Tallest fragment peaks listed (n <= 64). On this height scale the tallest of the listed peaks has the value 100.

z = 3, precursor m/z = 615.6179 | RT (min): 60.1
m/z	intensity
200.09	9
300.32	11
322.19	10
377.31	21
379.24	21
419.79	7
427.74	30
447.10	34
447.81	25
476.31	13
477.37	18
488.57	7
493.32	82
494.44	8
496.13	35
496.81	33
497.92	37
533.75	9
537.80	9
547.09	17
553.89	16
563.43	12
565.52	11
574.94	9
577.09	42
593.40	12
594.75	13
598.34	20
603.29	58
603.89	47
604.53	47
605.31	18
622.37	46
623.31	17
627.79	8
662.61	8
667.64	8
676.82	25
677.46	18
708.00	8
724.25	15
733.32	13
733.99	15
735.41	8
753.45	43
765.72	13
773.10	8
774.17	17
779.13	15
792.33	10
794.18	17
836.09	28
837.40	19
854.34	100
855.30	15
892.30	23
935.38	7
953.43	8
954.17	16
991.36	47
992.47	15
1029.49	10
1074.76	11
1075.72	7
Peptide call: AKT[Phospho]PDWLVTMENGFR, probability 0.99
Modifications: phosphorylation on T3
Chemical formula: C79H122N21O26PS
Calculated mass: 1843.8328 Da
Error: -0.5 ppm
Protein match: Protein FAM170A (Fam170a, Q66LM6)
Location: 211-225
Precursor neutral mass: 1843.832 Da
Residues whose order the peaks leave open: A1-K2, T3-D5
Peak labels:
* 322.19 = y_2
* 379.24 = y_3
* 493.32 = y_4
* 622.37 = y_5
* 753.45 = y_6
* 377.31 = y_6^2
* 854.34 = y_7
* 427.74 = y_7^2
* 953.43 = y_8
* 477.37 = y_8^2
* 533.75 = y_9^2
* 200.09 = b_2
* 593.40 = b_5
* 892.30 = b_7
* 991.36 = b_8
* 496.13 = b_8^2
* 547.09 = b_9^2
* 676.82 = b_11^2
* 733.99 = b_12^2
* 836.09 = b_14^2
* 735.41 = y_6-H2O
* 935.38 = y_8-H2O
* 497.92 = b_9-H3PO4^2
* 537.80 = b_9-H2O^2
* 563.43 = b_10-H3PO4^2
* 603.29 = b_10-H2O^2
* 627.79 = b_11-H3PO4^2
* 447.10 = b_7^2 or b_8-H3PO4^2
* 494.44 = y_4 13C
* 623.31 = y_5 13C
* 855.30 = y_7 13C
* 992.47 = b_8 13C

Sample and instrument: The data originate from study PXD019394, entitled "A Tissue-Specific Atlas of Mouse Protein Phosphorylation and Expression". Species of origin: Mus musculus. Tissue protein extracts separated by SDS-PAGE (65 µg), gel slices digested in-gel with trypsin; phosphopeptides enriched by SCX fractionation and IMAC; LC-MS/MS on LTQ-Velos-Orbitrap. The sample: run type: fraction series; material: testis; extract: phosphopeptides, SCX-IMAC enrichment; fraction: 8. The enzyme used for digestion was trypsin. Peptide fragmentation: CID. Fragment tolerance: 0.5 m/z.